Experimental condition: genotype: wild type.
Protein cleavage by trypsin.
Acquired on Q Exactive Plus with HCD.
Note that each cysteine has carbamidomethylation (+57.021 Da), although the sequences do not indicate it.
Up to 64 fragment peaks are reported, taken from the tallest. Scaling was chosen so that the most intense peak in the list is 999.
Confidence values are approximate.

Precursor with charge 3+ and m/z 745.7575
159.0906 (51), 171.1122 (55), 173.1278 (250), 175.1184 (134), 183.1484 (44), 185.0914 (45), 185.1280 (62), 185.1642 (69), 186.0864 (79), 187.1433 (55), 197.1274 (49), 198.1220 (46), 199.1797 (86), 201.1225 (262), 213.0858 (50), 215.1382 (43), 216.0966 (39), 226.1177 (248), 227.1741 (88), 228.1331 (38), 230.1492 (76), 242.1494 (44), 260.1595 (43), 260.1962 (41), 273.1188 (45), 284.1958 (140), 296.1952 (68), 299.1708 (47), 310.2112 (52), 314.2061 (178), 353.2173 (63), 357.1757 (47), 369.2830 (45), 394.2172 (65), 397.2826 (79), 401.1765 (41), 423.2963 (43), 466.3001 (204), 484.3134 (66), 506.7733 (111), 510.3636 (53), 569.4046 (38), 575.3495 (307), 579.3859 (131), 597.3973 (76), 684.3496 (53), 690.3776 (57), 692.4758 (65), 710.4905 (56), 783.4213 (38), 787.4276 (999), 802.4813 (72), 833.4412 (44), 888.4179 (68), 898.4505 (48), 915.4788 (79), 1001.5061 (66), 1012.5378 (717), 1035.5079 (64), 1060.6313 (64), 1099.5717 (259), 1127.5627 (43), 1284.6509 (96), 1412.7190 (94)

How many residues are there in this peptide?
22 residues in total.

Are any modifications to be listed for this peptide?
Negative.

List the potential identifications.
{"SILLGLLLGAGQSPQPDSSLIR": "90%"}

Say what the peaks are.
171.1122: LG internal, 173.1278: a2, 175.1184: y1, 185.0914: SP internal, 186.0864: GQ internal, 198.1220: PQ-CO internal, 199.1797: IL-CO internal, 201.1225: b2, 213.0858: PD internal, 216.0966: QS internal, 226.1177: PQ internal, 227.1741: IL internal, 242.1494: LGA internal, 273.1188: GQS internal, 284.1958: LLG internal, 296.1952: b3-H2O, 299.1708: LGAG internal, 314.2061: b3, 394.2172: y7(2+), 397.2826: ILLG internal, 466.3001: b5-H2O, 484.3134: b5, 506.7733: y9(2+), 569.4046: a6, 575.3495: y5, 579.3859: b6-H2O, 597.3973: b6, 690.3776: y6, 692.4758: b7-H2O, 787.4276: y7, 915.4788: y8, 1012.5378: y9, 1099.5717: y10, 1284.6509: y12, 1412.7190: y14

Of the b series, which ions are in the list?
b2, b3, b5 and b6.

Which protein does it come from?
Protoporphyrinogen oxidase (Ppox, P51175), residues 196 to 217.

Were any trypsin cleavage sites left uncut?
No missed cleavages.

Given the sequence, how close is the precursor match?
The calculated m/z is 745.7618, so the error is -5.7 ppm.